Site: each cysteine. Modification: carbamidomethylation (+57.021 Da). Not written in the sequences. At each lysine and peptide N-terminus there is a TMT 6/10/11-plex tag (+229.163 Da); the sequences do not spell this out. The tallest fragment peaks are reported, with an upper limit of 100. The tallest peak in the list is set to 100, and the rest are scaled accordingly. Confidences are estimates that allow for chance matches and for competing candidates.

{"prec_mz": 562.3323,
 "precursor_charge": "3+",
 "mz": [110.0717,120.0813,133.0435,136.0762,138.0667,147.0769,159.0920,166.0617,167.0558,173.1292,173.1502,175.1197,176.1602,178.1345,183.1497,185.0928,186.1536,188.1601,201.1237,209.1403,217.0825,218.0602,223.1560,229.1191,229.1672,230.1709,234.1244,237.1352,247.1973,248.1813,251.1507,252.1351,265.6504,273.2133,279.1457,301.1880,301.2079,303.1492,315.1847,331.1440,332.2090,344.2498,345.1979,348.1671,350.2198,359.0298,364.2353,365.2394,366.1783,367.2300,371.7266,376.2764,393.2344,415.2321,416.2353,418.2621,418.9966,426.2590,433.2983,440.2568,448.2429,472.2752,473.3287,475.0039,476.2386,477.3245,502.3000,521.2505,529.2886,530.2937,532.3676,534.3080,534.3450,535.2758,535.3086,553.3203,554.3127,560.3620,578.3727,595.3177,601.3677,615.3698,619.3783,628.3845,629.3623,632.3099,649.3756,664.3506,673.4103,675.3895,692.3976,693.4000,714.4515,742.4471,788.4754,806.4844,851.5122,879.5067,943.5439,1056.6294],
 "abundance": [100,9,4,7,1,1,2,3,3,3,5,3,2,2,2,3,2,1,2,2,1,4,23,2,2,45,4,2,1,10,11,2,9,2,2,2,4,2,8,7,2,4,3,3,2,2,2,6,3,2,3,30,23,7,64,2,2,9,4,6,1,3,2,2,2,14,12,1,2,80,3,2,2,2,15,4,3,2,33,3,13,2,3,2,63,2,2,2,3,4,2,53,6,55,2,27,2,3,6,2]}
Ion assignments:
376.28	y1+ +K
477.32	y2+ +T
578.37	y3+ +T
693.40	y4+ +N[Deamidated]
806.48	y5+ +I
943.54	y6+ +H
472.28	y6++
1056.63	y7+ +L
393.23	b1+ +Y
530.29	b2+ +H
265.65	b2++
629.36	b3+ +V
315.18	b3++
742.45	b4+ +L
371.73	b4++
879.51	b5+ +H
440.26	b5++
554.31	b7++ +IN[Deamidated]
560.36	y3-H2O+
675.39	y4-H2O+
788.48	y5-H2O+
365.24	a1+
502.30	a2+
601.37	a3+
714.45	a4+
851.51	a5+
201.12	int IN[Deamidated]-CO
209.14	int HV-CO
217.08	int N[Deamidated]T
223.16	int LH-CO
229.12	int IN[Deamidated]
237.14	int HV
251.15	int LH
350.22	int HVL
364.24	int LHI
366.18	int HIN[Deamidated]
110.07	imm. H
136.08	imm. Y
230.17	whole tag
Peptide call: YHVLHIN[Deamidated]TTK (very strong, 99%)
Theoretical neutral mass: 1683.9714 Da
Error: +2.2 ppm
Intensity explained: 73%
From protein: Heparan sulfate 2-O-sulfotransferase 1 (Hs2st1, Q8R3H7)
Position in protein: 102-111
Taxon: Mus musculus
Precursor neutral mass: 1683.975 Da
Stretches of unproven order: none

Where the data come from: Species of origin: Mus musculus. Islet proteins digested, TMT labeled, sequential TiO2 enrichment of phosphopeptides and formerly sialylated N-linked glycopeptides; LC-MS/MS on Orbitrap Fusion Lumos and Q Exactive HF. Sample conditions: strain: C57BL/6J; material: pancreatic islets.